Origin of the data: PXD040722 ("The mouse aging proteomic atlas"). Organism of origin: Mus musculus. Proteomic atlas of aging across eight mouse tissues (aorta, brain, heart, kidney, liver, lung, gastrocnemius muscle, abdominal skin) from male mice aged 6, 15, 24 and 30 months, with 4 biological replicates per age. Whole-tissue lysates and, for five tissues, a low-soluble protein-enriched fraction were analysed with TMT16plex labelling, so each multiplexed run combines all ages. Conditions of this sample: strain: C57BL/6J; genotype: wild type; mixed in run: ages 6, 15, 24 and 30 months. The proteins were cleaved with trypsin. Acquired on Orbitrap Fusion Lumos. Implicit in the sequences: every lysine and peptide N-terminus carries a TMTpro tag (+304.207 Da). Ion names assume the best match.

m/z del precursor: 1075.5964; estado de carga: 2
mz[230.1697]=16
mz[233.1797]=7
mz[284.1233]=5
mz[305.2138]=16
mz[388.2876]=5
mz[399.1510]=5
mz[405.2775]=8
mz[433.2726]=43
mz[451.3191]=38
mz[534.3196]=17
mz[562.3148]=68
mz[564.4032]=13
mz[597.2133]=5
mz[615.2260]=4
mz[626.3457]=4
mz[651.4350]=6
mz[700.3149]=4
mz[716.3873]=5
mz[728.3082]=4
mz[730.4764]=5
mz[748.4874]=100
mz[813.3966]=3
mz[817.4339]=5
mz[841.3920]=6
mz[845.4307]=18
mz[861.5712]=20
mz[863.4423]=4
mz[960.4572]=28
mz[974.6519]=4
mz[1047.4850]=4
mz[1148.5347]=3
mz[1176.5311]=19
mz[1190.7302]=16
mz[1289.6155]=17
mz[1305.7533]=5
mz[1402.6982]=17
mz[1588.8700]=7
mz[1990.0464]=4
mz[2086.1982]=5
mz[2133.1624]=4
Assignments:
451.3191: y(1) +K
564.4032: y(2) +L
651.4350: y(3) +S
748.4874: y(4) +P
861.5712: y(5) +L
974.6519: y(6) +I
1190.7302: y(8) +SE
1305.7533: y(9) +N[Deamidated]
1588.8700: y(12) +PGE
433.2726: b(1) +Q
562.3148: b(2) +E
716.3873: b(4) +PG
845.4307: b(5) +E
960.4572: b(6) +N[Deamidated]
1047.4850: b(7) +S
1176.5311: b(8) +E
1289.6155: b(9) +I
1402.6982: b(10) +L
730.4764: y(4)-H2O
405.2775: a(1)
534.3196: a(2)
817.4339: a(5)
1148.5347: a(8)
284.1233: int EPG
399.1510: int PGEN[Deamidated]
615.2260: int PGEN[Deamidated]SE
305.2138: tag ion
Peptide: QEPGEN[Deamidated]SEILPSLK
Reliability: 0.99
Modified residues: deamidation on N6; Calculated mass: 2149.1764 Da; Precursor mass error: +0.9 ppm; Bonds covered: 12 of 13; Protein: Glutathione peroxidase 3 (Gpx3, P46412); Location: 107-120; Precursor neutral mass: 2149.178 Da; Residues whose order the peaks leave open: P3-G4